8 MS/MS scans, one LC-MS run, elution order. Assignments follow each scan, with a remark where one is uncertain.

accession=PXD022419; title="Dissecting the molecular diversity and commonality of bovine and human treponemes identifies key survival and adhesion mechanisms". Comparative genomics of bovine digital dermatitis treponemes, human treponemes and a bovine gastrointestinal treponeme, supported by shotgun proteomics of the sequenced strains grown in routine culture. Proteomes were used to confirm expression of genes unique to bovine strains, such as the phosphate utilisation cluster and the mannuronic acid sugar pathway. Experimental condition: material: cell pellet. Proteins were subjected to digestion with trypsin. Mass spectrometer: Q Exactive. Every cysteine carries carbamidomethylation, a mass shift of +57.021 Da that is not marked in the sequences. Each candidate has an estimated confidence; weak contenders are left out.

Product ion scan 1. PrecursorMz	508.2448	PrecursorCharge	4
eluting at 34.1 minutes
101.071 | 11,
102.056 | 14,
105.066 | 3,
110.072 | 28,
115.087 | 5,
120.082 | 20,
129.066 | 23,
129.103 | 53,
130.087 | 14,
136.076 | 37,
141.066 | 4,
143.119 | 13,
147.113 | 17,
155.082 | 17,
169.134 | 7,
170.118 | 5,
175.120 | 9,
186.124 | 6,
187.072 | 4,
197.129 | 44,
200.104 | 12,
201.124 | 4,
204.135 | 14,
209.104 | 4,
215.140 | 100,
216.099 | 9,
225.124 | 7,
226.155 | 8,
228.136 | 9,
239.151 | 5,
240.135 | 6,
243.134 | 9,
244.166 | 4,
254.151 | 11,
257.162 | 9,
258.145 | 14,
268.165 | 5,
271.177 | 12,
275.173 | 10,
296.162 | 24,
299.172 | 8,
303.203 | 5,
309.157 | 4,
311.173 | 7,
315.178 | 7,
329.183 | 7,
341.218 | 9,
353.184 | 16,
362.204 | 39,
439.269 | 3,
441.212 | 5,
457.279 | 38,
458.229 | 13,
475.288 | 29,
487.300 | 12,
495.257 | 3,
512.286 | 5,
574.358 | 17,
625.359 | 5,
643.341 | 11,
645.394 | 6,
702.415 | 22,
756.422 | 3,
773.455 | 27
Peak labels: immonium E = 102.056, immonium H = 110.072, immonium Y = 136.076, y1+ = 175.120, y2-NH3+ = 271.177, y5+ = 487.300
Sequence: NAAHYANYGLEDSHAAGIR (uncertain)
Likely co-fragmented peptide: EIAGAVLSQK, 2+, precursor 508.29. Ions: y1+ = 147.113, b2+ = 243.134, y2+ = 275.173, y3+ = 362.204, y4+ = 475.288, y5+ = 574.358, y6+ = 645.394, y7+ = 702.415, y8+ = 773.455

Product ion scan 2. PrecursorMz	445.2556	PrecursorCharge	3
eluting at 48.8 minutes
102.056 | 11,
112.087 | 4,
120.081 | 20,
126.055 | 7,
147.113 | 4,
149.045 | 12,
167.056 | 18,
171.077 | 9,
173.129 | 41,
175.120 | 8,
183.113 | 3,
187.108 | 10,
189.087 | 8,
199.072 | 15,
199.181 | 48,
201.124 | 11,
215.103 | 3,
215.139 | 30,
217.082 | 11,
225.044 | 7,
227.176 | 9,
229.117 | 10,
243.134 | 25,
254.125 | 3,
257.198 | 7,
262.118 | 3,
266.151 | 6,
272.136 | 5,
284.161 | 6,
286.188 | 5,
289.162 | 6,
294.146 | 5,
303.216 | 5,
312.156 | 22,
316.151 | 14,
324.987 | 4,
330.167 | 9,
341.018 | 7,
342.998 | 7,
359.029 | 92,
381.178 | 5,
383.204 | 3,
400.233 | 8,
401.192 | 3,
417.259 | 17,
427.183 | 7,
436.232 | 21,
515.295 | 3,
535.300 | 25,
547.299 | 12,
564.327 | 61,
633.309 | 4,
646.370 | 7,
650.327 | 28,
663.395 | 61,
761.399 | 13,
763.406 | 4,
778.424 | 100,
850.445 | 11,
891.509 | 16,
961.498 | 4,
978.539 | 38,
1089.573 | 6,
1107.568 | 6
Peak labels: immonium E = 102.056, immonium R-NH3 = 112.087, immonium F = 120.081, y1+ = 147.113, int SI-CO = 173.129, int SI-H2O = 183.113, int DV-CO = 187.108, int ES-CO = 189.087, int ES-H2O = 199.072, a2+ = 199.181, int SI = 201.124, int DV = 215.103, int LE-CO = 215.139, int ES = 217.082, b2+ = 227.176, int ID = 229.117, int LE = 243.134, int FN = 262.118, y2-NH3+ = 286.188, y2+ = 303.216, int LES-H2O = 312.156, int SID = 316.151, int LES = 330.167, y3-NH3+ = 400.233, y3+ = 417.259, y4-NH3+ = 547.299, y4+ = 564.327, y5-NH3+ = 646.370, y5+ = 663.395, y6-NH3+ = 761.399, y6+ = 778.424, y7+ = 891.509, y8+ = 978.539, y9-H2O+ = 1089.573
Sequence: ILESIDVFNRK (secure)
Modified residues: none | Formula: C60H100N16O18 | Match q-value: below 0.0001

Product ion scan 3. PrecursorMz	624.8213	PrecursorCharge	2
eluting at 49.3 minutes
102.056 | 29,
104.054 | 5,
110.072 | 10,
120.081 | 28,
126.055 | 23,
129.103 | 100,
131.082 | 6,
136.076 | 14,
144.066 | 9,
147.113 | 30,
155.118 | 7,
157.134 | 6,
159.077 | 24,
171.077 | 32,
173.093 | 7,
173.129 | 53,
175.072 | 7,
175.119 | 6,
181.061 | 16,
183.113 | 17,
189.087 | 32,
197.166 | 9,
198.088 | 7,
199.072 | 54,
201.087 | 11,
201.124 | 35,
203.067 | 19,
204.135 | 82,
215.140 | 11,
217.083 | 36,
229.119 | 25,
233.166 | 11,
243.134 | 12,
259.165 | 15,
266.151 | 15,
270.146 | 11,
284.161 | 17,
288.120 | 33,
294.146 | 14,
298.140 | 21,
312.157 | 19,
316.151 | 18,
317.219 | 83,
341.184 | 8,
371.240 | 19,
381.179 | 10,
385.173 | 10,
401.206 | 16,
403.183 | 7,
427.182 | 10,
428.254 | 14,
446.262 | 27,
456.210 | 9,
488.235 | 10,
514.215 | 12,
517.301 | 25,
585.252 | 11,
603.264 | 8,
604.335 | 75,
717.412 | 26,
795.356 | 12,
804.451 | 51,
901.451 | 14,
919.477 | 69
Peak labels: a1+ = 102.056, y1-H2O+ = 129.103, int SA-CO = 131.082, y1+ = 147.113, int SA = 159.077, int AE-CO = 173.093, int SI-CO = 173.129, int DS-CO = 175.072, int SI-H2O = 183.113, a2+ = 189.087, b2-H2O+ = 199.072, int AE = 201.087, int SI = 201.124, int DS = 203.067, y2+ = 204.135, int EL-CO = 215.140, b2+ = 217.083, int ID = 229.119, int EL = 243.134, int SAE = 288.120, int SID-H2O = 298.140, b3-H2O+ = 312.157, int SID = 316.151, y3+ = 317.219, int LSAE = 401.206, int SIDS = 403.183, b4-H2O+ = 427.182, y4-H2O+ = 428.254, y4+ = 446.262, b5-H2O+ = 514.215, y5+ = 517.301, y6+ = 604.335, y7+ = 717.412, y8+ = 804.451, y9+ = 919.477
Sequence: ESIDSLSAELGK (secure)
Modified residues: none | Formula: C52H89N13O22 | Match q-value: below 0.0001

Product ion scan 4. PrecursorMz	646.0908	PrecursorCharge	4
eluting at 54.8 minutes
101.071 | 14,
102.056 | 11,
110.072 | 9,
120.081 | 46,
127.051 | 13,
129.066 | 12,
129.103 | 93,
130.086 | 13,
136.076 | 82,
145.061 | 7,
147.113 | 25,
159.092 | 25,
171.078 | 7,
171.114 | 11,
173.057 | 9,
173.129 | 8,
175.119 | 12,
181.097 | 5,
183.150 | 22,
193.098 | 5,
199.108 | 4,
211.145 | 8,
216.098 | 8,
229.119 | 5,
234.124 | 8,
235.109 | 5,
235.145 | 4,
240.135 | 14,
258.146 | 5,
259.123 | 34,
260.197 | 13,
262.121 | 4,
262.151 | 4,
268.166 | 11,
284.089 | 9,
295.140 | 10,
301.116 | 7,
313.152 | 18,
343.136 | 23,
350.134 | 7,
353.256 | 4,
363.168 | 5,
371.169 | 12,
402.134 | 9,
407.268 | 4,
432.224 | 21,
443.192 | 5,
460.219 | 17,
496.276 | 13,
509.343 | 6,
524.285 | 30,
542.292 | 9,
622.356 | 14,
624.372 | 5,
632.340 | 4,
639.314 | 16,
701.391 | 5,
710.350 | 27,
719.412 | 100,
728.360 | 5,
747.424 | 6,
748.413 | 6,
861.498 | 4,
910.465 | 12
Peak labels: immonium Q = 101.071, immonium E = 102.056, immonium F = 120.081, y1-H2O+ = 129.103, y1-NH3+ = 130.086, immonium Y = 136.076, int DG-CO = 145.061, y1+ = 147.113, int LG = 171.114, int DG = 173.057, int PT-H2O = 181.097, int PL-CO = 183.150, int PT = 199.108, int PL = 211.145, int TN = 216.098, int LD = 229.119, int NF-CO = 234.124, int EK-H2O = 240.135, int EK = 258.146, y2+ = 260.197, int NF = 262.121, int PLG = 268.166, b3-NH3+ = 284.089, int PTN-H2O = 295.140, b3+ = 301.116, int PTN = 313.152, int EGY = 350.134, int TNF = 363.168, y3+ = 407.268, int PTNF = 460.219, int PLGLD = 496.276, b5-H2O+ = 524.285, b5+ = 542.292, y5+ = 622.356, b7-H2O+ = 710.350, y6+ = 719.412, b7+ = 728.360
Sequence: GNEKLEGYYKPLGLDGQPTNFLK (probable)
Modified residues: none | Formula: C118H181N29O36 | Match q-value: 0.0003

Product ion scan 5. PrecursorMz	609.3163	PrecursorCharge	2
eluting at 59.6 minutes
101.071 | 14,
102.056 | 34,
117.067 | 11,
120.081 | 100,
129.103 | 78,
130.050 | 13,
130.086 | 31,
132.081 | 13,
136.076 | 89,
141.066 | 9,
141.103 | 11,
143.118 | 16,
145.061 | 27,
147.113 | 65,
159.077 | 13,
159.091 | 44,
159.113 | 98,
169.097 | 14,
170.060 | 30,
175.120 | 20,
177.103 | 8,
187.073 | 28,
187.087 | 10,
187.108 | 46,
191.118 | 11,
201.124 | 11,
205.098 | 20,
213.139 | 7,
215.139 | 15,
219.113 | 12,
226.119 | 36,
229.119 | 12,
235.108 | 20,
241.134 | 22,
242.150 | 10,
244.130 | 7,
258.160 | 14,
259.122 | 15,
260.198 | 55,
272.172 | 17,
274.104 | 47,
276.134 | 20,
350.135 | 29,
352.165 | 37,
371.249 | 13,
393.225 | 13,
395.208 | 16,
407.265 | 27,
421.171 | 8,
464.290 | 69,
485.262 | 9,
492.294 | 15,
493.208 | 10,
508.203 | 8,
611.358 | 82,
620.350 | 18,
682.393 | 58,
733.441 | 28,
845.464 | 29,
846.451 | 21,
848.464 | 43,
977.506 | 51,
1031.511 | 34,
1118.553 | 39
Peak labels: immonium E = 102.056, int SG-CO = 117.067, immonium F = 120.081, y1-H2O+ = 129.103, y1-NH3+ = 130.086, immonium Y = 136.076, int SG = 145.061, y1+ = 147.113, int GE-CO = 159.077, a2+ = 159.113, b2-H2O+ = 169.097, int FG-CO = 177.103, int GE = 187.073, b2+ = 187.108, int AF-CO = 191.118, int FG = 205.098, int AF = 219.113, b3-H2O+ = 226.119, int YA = 235.108, b3+ = 244.130, y2+ = 260.198, int SGE = 274.104, int AFG = 276.134, int GEY = 350.135, int FGF = 352.165, y3+ = 407.265, int GEYA = 421.171, y4+ = 464.290, y5+ = 611.358, y6+ = 682.393, y7+ = 845.464, y10+ = 1118.553
Sequence: VSGEYAFGFLK (secure)
Modified residues: none | Formula: C59H84N12O16 | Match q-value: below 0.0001

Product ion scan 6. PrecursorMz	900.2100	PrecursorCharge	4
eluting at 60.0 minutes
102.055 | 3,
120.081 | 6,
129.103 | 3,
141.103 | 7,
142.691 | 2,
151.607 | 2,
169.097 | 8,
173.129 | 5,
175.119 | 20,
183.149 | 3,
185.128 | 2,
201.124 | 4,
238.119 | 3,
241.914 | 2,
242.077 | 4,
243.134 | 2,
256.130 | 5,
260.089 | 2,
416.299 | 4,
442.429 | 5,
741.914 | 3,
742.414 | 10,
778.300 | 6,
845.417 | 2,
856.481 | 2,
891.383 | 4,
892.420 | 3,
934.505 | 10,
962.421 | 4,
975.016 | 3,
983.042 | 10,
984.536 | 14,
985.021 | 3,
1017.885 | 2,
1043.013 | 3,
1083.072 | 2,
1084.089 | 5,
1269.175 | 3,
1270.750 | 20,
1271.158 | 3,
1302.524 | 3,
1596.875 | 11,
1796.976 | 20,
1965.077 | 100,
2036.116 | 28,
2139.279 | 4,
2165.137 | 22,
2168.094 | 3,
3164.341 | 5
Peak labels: immonium E = 102.055, immonium F = 120.081, int AP-CO = 141.103, int AP = 169.097, int SI-CO = 173.129, y1+ = 175.119, int IA = 185.128, int SI = 201.124, int PAS-H2O = 238.119, int DSG-H2O = 242.077, int IE = 243.134, int PAS = 256.130, int DSG = 260.089, y3+ = 416.299, y12++ = 741.914, b8+ = 778.300, b9+ = 891.383, y16++ = 934.505, b10+ = 962.421, y17++ = 983.042, y19++ = 1083.072, y23++ = 1269.175, y10+ = 1270.750, y13+ = 1596.875, y15+ = 1796.976, y17+ = 1965.077, y18+ = 2036.116, y19+ = 2165.137
Sequence: FGGEDSGQIAVGDSIEAPASLNPDVIVEREEIKR (probable)
Modified residues: none | Formula: C154H249N43O56 | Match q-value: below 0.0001

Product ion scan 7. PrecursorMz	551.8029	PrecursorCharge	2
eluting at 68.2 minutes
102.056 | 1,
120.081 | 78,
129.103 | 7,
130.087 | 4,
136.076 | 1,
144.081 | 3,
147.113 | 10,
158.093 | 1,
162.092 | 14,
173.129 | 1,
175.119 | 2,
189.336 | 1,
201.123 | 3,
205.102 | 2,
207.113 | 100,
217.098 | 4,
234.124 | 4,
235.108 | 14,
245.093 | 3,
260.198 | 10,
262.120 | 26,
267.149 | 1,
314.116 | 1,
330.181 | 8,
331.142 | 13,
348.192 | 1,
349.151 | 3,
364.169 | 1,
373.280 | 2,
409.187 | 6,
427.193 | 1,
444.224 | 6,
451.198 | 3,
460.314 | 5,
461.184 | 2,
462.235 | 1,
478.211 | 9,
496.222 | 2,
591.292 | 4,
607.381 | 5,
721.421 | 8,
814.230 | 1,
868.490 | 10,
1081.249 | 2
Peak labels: immonium F = 120.081, y1-H2O+ = 129.103, y1-NH3+ = 130.087, y1+ = 147.113, int SI-CO = 173.129, int SI = 201.123, a2+ = 207.113, b2-H2O+ = 217.098, int FN-CO = 234.124, b2+ = 235.108, y2+ = 260.198, int FN = 262.120, int FSI-H2O = 330.181, int NFS-H2O = 331.142, int FSI = 348.192, int NFS = 349.151, b3-H2O+ = 364.169, y3+ = 373.280, int FFN = 409.187, y4+ = 460.314, int NFSI = 462.235, b4-H2O+ = 478.211, b4+ = 496.222, y5+ = 607.381, y6+ = 721.421, y7+ = 868.490
Sequence: SFFNFSIIK (secure)
Modified residues: none | Formula: C55H79N11O13 | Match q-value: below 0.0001

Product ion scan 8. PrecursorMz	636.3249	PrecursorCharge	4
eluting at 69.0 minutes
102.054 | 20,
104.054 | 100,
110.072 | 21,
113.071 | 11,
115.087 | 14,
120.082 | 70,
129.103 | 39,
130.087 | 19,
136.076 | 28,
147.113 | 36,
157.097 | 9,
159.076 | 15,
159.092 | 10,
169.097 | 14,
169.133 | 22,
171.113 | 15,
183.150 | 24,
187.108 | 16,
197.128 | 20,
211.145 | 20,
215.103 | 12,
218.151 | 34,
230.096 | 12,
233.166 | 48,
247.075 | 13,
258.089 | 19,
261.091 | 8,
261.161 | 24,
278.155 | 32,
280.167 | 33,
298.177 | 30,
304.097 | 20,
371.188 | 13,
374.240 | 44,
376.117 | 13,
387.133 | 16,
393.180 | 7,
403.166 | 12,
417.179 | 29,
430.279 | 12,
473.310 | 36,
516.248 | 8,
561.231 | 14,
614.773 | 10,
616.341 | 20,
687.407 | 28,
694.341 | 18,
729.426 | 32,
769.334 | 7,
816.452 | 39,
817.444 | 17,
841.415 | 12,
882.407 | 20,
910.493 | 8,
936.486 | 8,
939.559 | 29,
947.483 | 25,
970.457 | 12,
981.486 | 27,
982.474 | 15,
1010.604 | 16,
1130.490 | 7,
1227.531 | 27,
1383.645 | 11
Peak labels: immonium E = 102.054, immonium M = 104.054, immonium H = 110.072, y1-H2O+ = 129.103, y1-NH3+ = 130.087, immonium Y = 136.076, y1+ = 147.113, b2+ = 171.113, y2+ = 218.151, int GMD = 304.097, y4+ = 374.240, int MED = 376.117, int GMDV = 403.166, b4+ = 417.179, y5+ = 473.310, b5+ = 516.248, int PEGYN = 561.231, y7+ = 687.407, y8+ = 816.452, b9+ = 936.486, y9+ = 947.483
Sequence: LGMDVVLAHPEGYNVMEDVVGVAK (probable)
Modified residues: none | Formula: C112H180N28O35S2 | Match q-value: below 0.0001
Likely co-fragmented peptide: TGLPVTLPCEFSTLDMK, 3+, precursor 636.99. Ions: b2+ = 159.076, y2+ = 278.155, y3+ = 393.180, y6+ = 694.341, y7+ = 841.415, y8+ = 970.457, y9+ = 1130.490